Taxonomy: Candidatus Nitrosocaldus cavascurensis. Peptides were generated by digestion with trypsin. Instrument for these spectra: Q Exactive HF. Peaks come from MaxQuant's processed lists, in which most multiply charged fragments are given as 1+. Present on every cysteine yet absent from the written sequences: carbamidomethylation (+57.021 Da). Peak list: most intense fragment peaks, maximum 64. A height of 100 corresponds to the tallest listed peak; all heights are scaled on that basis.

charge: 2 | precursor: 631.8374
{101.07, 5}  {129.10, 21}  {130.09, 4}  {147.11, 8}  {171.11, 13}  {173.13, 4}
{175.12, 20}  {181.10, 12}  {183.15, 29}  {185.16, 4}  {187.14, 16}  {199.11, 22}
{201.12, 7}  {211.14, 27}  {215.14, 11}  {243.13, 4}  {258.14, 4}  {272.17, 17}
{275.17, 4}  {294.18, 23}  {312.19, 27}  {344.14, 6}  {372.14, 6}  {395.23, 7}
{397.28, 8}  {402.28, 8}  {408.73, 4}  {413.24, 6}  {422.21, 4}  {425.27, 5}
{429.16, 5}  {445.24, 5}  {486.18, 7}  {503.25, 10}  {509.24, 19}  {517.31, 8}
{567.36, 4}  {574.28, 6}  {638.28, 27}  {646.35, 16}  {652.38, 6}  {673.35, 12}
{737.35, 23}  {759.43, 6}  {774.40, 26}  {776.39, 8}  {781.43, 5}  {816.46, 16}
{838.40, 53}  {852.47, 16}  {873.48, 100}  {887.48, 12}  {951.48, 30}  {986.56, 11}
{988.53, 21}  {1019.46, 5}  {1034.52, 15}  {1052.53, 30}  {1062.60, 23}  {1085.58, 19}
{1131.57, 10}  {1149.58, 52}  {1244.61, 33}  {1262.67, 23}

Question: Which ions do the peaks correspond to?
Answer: y1 147.11, y2 275.17, y3 422.21, y4 509.24, y5 638.28, y6 737.35, y7 838.40, y8 951.48, y9 1052.53, y10 1149.58, b2 211.14, b3 312.19, b4 425.27, y1-H2O 129.10, y1-NH3 130.09, y2-NH3 258.14, y4-CH4SO 445.24, y5-CH4SO 574.28, y6-CH4SO 673.35, y7-CH4SO 774.40, y8-CH4SO 887.48, y9-CH4SO 988.53, y9-H2O 1034.52, y10-CH4SO 1085.58, y10-H2O 1131.57, b3-H2O 294.18, a2 183.15, a4 397.28, PTLT internal 413.24, immonium Q 101.07

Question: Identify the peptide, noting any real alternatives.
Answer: LPTLTVESM[Oxidation]QK, very high